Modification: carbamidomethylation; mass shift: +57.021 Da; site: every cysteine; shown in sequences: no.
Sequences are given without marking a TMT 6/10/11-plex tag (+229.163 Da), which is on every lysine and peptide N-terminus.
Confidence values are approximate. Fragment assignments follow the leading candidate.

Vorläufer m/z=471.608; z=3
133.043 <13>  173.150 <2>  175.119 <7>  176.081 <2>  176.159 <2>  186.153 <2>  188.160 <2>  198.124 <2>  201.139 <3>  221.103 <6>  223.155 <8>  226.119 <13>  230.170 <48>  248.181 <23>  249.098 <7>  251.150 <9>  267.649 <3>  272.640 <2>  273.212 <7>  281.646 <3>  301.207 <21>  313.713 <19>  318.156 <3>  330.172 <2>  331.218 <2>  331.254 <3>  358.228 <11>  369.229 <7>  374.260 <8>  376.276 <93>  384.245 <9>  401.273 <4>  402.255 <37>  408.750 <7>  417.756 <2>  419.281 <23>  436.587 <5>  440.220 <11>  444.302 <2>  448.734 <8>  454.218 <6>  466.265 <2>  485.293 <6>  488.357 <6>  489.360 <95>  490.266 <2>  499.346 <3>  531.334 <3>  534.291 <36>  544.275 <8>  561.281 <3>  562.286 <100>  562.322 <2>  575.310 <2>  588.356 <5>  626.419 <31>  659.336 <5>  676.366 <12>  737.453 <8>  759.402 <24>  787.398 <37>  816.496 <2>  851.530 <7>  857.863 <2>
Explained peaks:
y1 376.276
y2 489.360
y3 626.419
y3(2+) 313.713
y5 851.530
b1 301.207
b2 402.255
b3 562.286
b4 659.336
b5 787.398
y4-17 737.453
y4-17(2+) 369.229
y5-17(2+) 417.756
b2-18 384.245
b3-18 544.275
b6-17(2+) 454.218
a1 273.212
a2 374.260
a3 534.291
a5 759.402
int(PQ-28) 198.124
int(HL-28) 223.155
int(PQ) 226.119
int(HL) 251.150
imm. C(cam) 133.043
cleaved tag 230.170
Sequence: ATCPQHLK (99%)
Modifications: only the fixed ones
Source protein: Intercellular adhesion molecule 3 (ICAM3, P32942)
Protein's organism: Homo sapiens
Observed mass: 1411.802 Da
Order taken from the database: none

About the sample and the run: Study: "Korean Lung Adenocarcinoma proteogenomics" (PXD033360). The origin of the sample is Homo sapiens. Conditions of this sample: material: lung tissue; clinical group: never-smoker lung adenocarcinoma without EGFR or ALK alteration; extract: tryptic peptides, high-pH reversed-phase fraction, global proteome; fraction: 1. Proteins were cut into peptides with trypsin. Peptides were fragmented with HCD and the spectra were recorded on Q Exactive.